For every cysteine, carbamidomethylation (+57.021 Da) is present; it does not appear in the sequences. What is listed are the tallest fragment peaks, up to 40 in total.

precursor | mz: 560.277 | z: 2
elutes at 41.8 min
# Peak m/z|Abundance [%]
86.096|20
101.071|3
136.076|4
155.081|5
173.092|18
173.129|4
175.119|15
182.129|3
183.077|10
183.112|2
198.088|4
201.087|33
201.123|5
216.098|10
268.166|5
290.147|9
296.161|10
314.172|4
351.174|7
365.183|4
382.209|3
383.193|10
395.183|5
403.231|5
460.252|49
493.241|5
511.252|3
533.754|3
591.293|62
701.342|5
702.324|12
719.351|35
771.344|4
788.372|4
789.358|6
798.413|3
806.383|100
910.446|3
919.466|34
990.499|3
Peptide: EALSQMGIDR
Assignment confidence: almost certain, 99%
Elemental formula: C45H78N14O17S | Theoretical neutral mass: 1118.5390 Da | Matched intensity: 92% | Bond coverage: 9 of 9 | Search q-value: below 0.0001 | Protein match: Transmembrane protein (TGME49_299780, S8G1N9) | Organism: Toxoplasma gondii
Peak annotations: y7 at 806.383; y5 at 591.293; y4 at 460.252; y6 at 719.351; y8 at 919.466; b2 at 201.087; L/I immonium at 86.096; a2 at 173.092; y1 at 175.119; y6-NH3 at 702.324; b3-H2O at 296.161; b4-H2O at 383.193; int. SQ at 216.098; b2-H2O at 183.077; y2 at 290.147; y6-H2O++ at 351.174; y7-NH3 at 789.358; y7-NH3++ at 395.183; int. LS at 201.123; y3 at 403.231; y6-H2O at 701.342; y7-H2O at 788.372; int. LS-CO at 173.129; b3 at 314.172; int. SQ-H2O at 198.088; y9 at 990.499; b5-H2O at 511.252; Q immonium at 101.071; int. LS-H2O at 183.112

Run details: The sample is from Toxoplasma gondii ME49. Sample conditions: strain: ME49; extract: in-gel tryptic digest. The digest was prepared with trypsin. What were the spectra measured on? Orbitrap Eclipse.